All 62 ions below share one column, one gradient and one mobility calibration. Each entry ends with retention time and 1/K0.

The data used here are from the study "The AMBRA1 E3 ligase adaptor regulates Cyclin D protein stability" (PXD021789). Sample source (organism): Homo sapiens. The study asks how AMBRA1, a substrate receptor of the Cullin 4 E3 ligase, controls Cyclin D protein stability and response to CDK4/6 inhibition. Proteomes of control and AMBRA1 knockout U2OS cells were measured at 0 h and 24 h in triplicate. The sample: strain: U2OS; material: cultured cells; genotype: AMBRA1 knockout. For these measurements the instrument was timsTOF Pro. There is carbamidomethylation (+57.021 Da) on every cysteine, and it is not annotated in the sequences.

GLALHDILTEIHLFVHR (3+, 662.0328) RT 35.4 min; 1/K0 = 0.931
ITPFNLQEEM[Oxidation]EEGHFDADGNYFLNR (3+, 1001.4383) RT 26.2 min; 1/K0 = 1.038
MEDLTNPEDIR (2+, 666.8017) RT 15.6 min; 1/K0 = 0.975
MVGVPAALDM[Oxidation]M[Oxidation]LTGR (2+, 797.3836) RT 23.5 min; 1/K0 = 1.062
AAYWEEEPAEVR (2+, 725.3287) RT 16.7 min; 1/K0 = 0.993
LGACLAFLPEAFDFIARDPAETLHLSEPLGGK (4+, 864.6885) RT 39.9 min; 1/K0 = 1.081
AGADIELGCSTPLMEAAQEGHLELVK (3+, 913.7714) RT 28.5 min; 1/K0 = 1.123
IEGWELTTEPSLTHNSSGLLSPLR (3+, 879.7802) RT 28.1 min; 1/K0 = 0.991
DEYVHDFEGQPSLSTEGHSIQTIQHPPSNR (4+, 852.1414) RT 18.6 min; 1/K0 = 1.068
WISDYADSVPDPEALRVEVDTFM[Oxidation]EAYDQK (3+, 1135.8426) RT 33.8 min; 1/K0 = 1.158
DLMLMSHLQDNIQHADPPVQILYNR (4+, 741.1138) RT 30.0 min; 1/K0 = 0.976
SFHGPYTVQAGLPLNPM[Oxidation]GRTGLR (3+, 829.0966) RT 30.9 min; 1/K0 = 0.961
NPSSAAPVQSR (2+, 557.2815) RT 1.7 min; 1/K0 = 0.856
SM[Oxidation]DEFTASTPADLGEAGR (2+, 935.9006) RT 17.3 min; 1/K0 = 1.097
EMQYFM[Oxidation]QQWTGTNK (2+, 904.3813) RT 18.9 min; 1/K0 = 1.105
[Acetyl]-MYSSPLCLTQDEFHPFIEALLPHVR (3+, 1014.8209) RT 41.2 min; 1/K0 = 1.202
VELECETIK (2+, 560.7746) RT 12.2 min; 1/K0 = 0.873
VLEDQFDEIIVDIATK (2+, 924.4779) RT 35.5 min; 1/K0 = 1.141
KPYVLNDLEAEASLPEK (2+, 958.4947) RT 21.6 min; 1/K0 = 1.165
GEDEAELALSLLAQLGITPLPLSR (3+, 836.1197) RT 46.9 min; 1/K0 = 0.972
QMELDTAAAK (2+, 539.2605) RT 9.5 min; 1/K0 = 0.890
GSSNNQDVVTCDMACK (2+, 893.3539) RT 10.1 min; 1/K0 = 1.069
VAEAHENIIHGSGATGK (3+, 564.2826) RT 6.2 min; 1/K0 = 0.865
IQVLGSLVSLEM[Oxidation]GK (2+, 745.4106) RT 26.6 min; 1/K0 = 1.039
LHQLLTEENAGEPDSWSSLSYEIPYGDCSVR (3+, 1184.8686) RT 27.5 min; 1/K0 = 1.119
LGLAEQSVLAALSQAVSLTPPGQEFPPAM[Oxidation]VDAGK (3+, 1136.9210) RT 40.6 min; 1/K0 = 1.145
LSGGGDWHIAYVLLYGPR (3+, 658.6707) RT 31.6 min; 1/K0 = 0.941
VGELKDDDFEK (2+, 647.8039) RT 9.9 min; 1/K0 = 0.960
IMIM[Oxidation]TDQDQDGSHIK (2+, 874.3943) RT 11.2 min; 1/K0 = 1.114
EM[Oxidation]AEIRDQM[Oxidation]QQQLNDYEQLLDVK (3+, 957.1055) RT 24.1 min; 1/K0 = 1.021
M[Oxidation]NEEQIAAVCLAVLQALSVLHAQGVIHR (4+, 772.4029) RT 42.1 min; 1/K0 = 1.009
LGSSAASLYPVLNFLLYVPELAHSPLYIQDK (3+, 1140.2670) RT 46.8 min; 1/K0 = 1.148
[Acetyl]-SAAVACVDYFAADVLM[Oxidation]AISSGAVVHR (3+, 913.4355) RT 47.0 min; 1/K0 = 1.157
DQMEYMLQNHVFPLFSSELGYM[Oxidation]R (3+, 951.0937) RT 35.2 min; 1/K0 = 1.017
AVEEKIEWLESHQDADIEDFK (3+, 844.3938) RT 22.8 min; 1/K0 = 0.997
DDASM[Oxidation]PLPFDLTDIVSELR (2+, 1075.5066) RT 39.5 min; 1/K0 = 1.217
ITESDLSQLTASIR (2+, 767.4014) RT 23.8 min; 1/K0 = 1.025
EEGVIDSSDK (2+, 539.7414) RT 3.3 min; 1/K0 = 0.857
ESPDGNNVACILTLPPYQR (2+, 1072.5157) RT 25.4 min; 1/K0 = 1.206
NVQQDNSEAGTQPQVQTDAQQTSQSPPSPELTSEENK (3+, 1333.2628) RT 15.2 min; 1/K0 = 1.194
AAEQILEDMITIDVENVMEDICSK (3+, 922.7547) RT 46.9 min; 1/K0 = 1.011
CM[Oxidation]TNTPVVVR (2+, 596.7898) RT 9.2 min; 1/K0 = 0.900
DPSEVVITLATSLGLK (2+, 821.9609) RT 40.6 min; 1/K0 = 1.066
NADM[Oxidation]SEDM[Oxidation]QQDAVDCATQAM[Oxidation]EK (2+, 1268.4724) RT 10.5 min; 1/K0 = 1.258
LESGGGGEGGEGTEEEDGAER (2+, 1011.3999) RT 5.7 min; 1/K0 = 1.107
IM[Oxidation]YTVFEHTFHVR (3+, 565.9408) RT 20.6 min; 1/K0 = 0.889
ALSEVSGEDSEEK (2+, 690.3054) RT 6.3 min; 1/K0 = 0.959
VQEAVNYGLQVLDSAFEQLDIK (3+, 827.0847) RT 40.7 min; 1/K0 = 1.032
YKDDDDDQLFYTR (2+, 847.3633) RT 14.6 min; 1/K0 = 1.067
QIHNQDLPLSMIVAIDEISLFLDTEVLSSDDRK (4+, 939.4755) RT 47.0 min; 1/K0 = 1.116
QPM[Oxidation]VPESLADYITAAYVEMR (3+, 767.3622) RT 36.6 min; 1/K0 = 1.031
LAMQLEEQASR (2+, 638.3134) RT 13.9 min; 1/K0 = 0.930
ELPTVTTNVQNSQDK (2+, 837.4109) RT 13.2 min; 1/K0 = 1.099
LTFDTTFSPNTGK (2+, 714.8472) RT 19.7 min; 1/K0 = 0.994
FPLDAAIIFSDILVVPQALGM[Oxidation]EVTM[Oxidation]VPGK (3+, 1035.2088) RT 47.0 min; 1/K0 = 1.213
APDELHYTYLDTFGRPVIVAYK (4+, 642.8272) RT 25.7 min; 1/K0 = 0.956
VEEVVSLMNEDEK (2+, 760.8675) RT 18.3 min; 1/K0 = 1.023
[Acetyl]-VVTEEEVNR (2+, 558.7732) RT 12.5 min; 1/K0 = 0.885
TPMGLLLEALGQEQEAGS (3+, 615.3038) RT 37.5 min; 1/K0 = 0.882
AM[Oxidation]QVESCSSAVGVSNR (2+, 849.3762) RT 8.2 min; 1/K0 = 1.061
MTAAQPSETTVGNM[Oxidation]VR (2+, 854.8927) RT 11.0 min; 1/K0 = 1.071
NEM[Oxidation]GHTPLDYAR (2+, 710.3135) RT 10.3 min; 1/K0 = 1.016